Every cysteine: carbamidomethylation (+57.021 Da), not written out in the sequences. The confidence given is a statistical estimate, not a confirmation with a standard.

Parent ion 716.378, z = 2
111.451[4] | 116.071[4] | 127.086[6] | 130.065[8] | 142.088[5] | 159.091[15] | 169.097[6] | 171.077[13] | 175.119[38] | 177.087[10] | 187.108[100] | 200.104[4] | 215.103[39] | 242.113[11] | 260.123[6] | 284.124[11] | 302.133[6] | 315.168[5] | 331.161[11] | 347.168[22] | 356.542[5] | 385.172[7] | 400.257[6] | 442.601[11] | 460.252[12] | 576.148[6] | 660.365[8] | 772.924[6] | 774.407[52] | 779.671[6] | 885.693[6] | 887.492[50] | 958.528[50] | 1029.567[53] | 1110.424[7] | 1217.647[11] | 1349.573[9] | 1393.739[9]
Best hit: DVSTAAINSLIGDR (confidence 99%)
Molecular formula: C59H102N18O23 | Explained intensity: 77% | Bonds covered: 10 of 13 | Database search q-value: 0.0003 | Source protein: Protein HflK (HMPREF9195_02293, A0AA87TE12) | Position in protein: 136-149 | Order taken from the database: D1-V2, S9-L10, G12-D13
Annotation: 175.12 (y(1)); 187.11 (a(2)); 215.10 (b(2)); 242.11 (internal STA-H2O); 260.12 (internal STA); 284.12 (b(3)-H2O); 302.13 (b(3)); 315.17 (internal INS); 331.16 (internal STAA); 347.17 (y(3)); 385.17 (b(4)-H2O); 460.25 (y(4)); 660.37 (y(6)); 774.41 (y(7)); 887.49 (y(8)); 958.53 (y(9)); 1029.57 (y(10)); 1217.65 (y(12))

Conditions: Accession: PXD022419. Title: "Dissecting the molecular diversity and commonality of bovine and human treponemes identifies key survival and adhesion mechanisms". Sample details: material: cell pellet. Proteins were digested with trypsin. Data were collected on Q Exactive.